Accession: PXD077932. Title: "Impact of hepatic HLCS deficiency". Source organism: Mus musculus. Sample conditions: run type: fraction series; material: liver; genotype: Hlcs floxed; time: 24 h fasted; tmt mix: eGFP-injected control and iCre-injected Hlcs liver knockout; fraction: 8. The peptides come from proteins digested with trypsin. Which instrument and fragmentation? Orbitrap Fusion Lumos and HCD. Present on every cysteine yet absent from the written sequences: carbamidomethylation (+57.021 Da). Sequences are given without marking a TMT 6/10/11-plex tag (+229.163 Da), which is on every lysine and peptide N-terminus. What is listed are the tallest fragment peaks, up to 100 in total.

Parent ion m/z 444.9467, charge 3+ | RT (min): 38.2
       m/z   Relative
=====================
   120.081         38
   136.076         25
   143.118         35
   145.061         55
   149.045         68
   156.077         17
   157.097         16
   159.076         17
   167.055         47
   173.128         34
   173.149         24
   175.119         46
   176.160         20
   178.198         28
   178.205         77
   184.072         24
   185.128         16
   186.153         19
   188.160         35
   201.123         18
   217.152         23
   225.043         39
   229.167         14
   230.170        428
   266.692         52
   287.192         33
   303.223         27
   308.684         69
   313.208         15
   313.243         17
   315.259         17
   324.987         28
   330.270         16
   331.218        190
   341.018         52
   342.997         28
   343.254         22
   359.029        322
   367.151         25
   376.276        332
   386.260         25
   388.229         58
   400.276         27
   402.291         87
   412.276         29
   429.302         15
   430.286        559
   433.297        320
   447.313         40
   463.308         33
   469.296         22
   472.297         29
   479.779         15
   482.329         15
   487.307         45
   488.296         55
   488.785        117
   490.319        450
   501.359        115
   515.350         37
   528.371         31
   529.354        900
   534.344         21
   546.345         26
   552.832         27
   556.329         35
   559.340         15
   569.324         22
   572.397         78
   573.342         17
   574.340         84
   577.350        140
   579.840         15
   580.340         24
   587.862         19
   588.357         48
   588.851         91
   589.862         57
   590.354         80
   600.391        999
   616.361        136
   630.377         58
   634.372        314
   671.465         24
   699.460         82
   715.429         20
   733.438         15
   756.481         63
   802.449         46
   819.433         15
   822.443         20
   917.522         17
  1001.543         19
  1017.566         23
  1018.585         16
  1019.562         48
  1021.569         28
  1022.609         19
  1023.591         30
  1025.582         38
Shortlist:
1. TVVAVGSGGK	very strong
Modified residues: only the fixed ones
Theoretical neutral mass: 1331.8178 Da
Precursor error: +0.3 ppm
Bond coverage: 9 of 9
Ion assignments: 376.276 (y1 +K) | 433.297 (y2 +G) | 217.152 (y2^2+) | 490.319 (y3 +G) | 577.350 (y4 +S) | 634.372 (y5 +G) | 733.438 (y6 +V) | 331.218 (b1 +T) | 430.286 (b2 +V) | 529.354 (b3 +V) | 600.391 (b4 +A) | 699.460 (b5 +V) | 756.481 (b6 +G) | 559.340 (y4-18) | 616.361 (y5-18) | 308.684 (y5-18^2+) | 715.429 (y6-18) | 412.276 (b2-18) | 303.223 (a1) | 402.291 (a2) | 501.359 (a3) | 572.397 (a4) | 671.465 (a5) | 145.061 (internal GS) | 157.097 (internal VG) | 230.170 (tag ion)